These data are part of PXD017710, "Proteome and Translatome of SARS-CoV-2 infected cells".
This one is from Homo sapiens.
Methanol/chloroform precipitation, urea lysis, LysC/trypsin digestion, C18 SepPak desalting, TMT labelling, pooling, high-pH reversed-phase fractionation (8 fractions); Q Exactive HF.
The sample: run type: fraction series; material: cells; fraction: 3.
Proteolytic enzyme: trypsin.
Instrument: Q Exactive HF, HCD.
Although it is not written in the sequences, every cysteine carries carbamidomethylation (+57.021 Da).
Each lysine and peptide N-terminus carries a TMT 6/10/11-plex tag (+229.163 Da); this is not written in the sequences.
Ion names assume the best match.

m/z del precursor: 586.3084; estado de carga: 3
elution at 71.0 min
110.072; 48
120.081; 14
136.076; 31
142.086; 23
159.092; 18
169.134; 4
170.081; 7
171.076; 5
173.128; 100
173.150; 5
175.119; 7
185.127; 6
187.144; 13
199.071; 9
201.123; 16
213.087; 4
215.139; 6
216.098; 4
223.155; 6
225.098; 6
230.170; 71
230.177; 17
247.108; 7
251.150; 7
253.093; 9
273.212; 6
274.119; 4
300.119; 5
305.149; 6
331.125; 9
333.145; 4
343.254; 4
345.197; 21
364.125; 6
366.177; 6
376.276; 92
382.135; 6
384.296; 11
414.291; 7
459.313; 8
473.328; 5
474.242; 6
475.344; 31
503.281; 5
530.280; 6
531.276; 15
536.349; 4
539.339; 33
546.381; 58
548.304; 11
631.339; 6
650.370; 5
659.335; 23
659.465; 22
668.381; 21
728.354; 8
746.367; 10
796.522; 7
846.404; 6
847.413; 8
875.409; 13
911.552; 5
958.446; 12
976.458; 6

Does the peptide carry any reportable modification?
The answer is no.

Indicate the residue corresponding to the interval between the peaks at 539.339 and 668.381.
Peak-to-peak difference 129.042; matches glutamate (E), residue mass 129.043.

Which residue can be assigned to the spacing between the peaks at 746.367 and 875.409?
A residue mass of 129.043, that of glutamate (E), matches the observed gap of 129.042.

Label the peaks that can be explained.
376.28 [y1+ +K] | 539.34 [y2+ +Y] | 668.38 [y3+ +E] | 345.20 [b1+ +D] | 531.28 [b2+ +W] | 659.34 [b3+ +Q] | 746.37 [b4+ +S] | 875.41 [b5+ +E] | 976.46 [b6+ +T] | 650.37 [y3-H2O+] | 728.35 [b4-H2O+] | 958.45 [b6-H2O+] | 503.28 [a2+] | 631.34 [a3+] | 847.41 [a5+] | 136.08 [immonium Y] | 159.09 [immonium W] | 230.17 [cleaved tag]

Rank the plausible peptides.
1. DWQSETIEYK [confident]

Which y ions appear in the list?
y1, y2 and y3.

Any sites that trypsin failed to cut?
There are none.

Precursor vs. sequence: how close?
The calculated value is m/z 586.3101, and the resulting error is -2.9 ppm.

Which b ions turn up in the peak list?
b1, b2, b3, b4, b5 and b6.